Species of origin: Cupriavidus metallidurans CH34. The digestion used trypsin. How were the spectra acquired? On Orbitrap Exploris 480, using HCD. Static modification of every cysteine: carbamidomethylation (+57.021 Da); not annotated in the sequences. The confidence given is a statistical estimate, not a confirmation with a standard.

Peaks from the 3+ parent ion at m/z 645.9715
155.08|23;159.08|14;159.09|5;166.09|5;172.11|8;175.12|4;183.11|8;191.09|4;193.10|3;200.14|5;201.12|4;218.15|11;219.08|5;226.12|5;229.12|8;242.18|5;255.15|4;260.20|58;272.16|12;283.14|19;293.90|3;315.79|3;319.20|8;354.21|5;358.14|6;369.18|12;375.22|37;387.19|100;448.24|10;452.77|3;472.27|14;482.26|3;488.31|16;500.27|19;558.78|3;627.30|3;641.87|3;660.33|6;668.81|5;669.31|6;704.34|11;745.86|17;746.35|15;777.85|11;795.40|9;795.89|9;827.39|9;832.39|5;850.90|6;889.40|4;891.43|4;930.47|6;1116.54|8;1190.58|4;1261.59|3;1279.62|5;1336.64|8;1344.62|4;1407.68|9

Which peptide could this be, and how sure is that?
GPQVM[Oxidation]AGYWNRPDETAK
Match probability: 99%

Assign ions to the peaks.
  218.15 y2 +AK
  319.20 y3 +T
  448.24 y4 +E
  660.33 y6 +PD
  930.47 y8 +NR
  1116.54 y9 +W
  558.78 y9++
  1279.62 y10 +Y
  1336.64 y11 +G
  668.81 y11++
  1407.68 y12 +A
  704.34 y12++
  777.85 y13++ +M[Oxidation]
  827.39 y14++ +V
  891.43 y15++ +Q
  155.08 b2 +GP
  283.14 b3 +Q
  200.14 y2-H2O
  201.12 y2-NH3
  1261.59 y10-H2O
  745.86 y13-CH4SO++
  795.40 y14-CH4SO++
  255.15 a3
  159.09 immonium W
  669.31 y11++ iso1
  795.89 y14-CH4SO++ iso1

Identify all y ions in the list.
y2, y3, y4, y6, y8, y9, y10, y11, y12, y13, y14 and y15.

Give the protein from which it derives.
Long-chain-fatty-acid--CoA ligase (fadD, Q1LIK6), residues 414 to 430.

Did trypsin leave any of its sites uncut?
No missed cleavages.

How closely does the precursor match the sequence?
The error is -0.9 ppm, given a calculated m/z of 645.9721.